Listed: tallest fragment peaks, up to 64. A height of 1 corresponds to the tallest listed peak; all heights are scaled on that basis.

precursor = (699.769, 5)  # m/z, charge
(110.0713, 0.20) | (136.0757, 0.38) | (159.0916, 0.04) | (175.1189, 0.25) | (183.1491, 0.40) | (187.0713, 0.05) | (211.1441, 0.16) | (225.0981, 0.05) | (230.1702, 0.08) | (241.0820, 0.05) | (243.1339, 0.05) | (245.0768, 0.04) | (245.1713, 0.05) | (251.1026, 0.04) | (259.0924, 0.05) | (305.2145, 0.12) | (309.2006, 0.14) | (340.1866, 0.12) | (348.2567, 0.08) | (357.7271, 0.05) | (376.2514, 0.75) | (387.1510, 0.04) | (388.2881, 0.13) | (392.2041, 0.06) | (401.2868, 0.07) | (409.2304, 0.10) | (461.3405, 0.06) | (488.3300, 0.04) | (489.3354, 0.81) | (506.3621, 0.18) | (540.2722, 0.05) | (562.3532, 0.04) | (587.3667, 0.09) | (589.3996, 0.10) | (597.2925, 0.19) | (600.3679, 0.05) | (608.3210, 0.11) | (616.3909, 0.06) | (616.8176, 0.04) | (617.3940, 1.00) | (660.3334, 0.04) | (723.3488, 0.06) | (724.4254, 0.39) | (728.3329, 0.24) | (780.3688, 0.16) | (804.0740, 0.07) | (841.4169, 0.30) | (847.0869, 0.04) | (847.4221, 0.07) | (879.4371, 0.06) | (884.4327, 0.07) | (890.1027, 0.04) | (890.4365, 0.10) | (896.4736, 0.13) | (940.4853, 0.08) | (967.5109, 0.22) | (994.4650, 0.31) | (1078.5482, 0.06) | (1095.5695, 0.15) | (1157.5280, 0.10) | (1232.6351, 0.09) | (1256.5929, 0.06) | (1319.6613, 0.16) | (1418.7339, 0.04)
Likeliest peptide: [TMTpro]-ALQPLEEGEDEEK[TMTpro]VSHQAGDHWLIR
Estimated confidence: almost certain
Calculated monoisotopic mass: 3493.8087 Da; Intensity explained: 66%; Species: Homo sapiens; Neutral mass: 3493.809 Da; Residues the ladder does not order: P4-L5, G8-K13, G19-D20
Marked peaks: 110.07 (imm(H)); 159.09 (imm(W)); 175.12 (y1); 183.15 (internal-PL-CO); 187.07 (internal-EG); 211.14 (internal-PL); 225.10 (internal-SH); 241.08 (internal-EE-H2O); 243.13 (internal-LE); 245.08 (internal-ED); 259.09 (internal-EE); 305.21 (whole tag); 340.19 (internal-PLE); 348.26 (a1); 376.25 (b1); 401.29 (y3); 461.34 (a2); 489.34 (b2); 562.35 (internal-EK[TMTpro]); 587.37 (y4); 589.40 (a3); 600.37 (b3-NH3); 616.82 (y10^2); 617.39 (b3); 660.33 (y11^2); 724.43 (y5); 804.07 (y18^3); 847.09 (y19^3); 847.42 (y19^3 M+1); 890.10 (y20^3); 890.44 (y20^3 M+1); 896.47 (y7); 967.51 (y8); 1078.55 (y9-NH3); 1095.57 (y9); 1232.64 (y10); 1319.66 (y11); 1418.73 (y12)

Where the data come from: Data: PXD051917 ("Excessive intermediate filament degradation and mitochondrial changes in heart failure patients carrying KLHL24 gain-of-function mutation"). Organism: Homo sapiens. Protein digestion was performed with trypsin. These are HCD spectra acquired on Orbitrap Exploris 480.